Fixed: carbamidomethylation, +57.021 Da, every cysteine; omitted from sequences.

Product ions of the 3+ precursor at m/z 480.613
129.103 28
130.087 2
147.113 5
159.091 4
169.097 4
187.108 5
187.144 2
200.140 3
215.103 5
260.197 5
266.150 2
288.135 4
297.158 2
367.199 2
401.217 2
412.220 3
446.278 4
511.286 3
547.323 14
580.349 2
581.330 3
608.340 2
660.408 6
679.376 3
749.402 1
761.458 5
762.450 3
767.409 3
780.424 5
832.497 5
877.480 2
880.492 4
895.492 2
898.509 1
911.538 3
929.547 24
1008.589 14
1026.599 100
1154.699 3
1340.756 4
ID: VDAKPPATITWLK - firm, 99%
Modifications: none
Elemental formula: C68H110N16O18
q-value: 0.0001
Species: Trichoplusia ni
Explained peaks:
129.103 28 y1-H2O
130.087 2 y1-NH3
147.113 5 y1
159.091 4 imm(W)
169.097 4 internal PA
187.108 5 a2
187.144 2 ?
200.140 3 internal AK
215.103 5 b2
260.197 5 y2
266.150 2 internal PPA
288.135 4 internal TW
297.158 2 ?
367.199 2 internal PPAT
401.217 2 internal ITW
412.220 3 internal DAKP
446.278 4 y3
511.286 3 b5
547.323 14 y4
580.349 2 a6
581.330 3 internal PPATIT
608.340 2 b6
660.408 6 y5
679.376 3 b7
749.402 1 ?
761.458 5 y6
762.450 3 ?
767.409 3 ?
780.424 5 b8
832.497 5 y7
877.480 2 ?
880.492 4 ?
895.492 2 ?
898.509 1 ?
911.538 3 y8-H2O
929.547 24 y8
1008.589 14 y9-H2O
1026.599 100 y9
1154.699 3 y10
1340.756 4 y12

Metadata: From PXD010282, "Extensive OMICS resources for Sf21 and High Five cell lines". Organisms in this study: Spodoptera frugiperda and Trichoplusia ni. Recorded for this sample: strain: High Five; material: cells; extract: tryptic peptides, high pH reversed-phase prefractionated; method: MaxQuant Andromeda peak list, HCD FTMS. Digest: trypsin. Charge deconvolution was applied to those fragments whose charge was readable.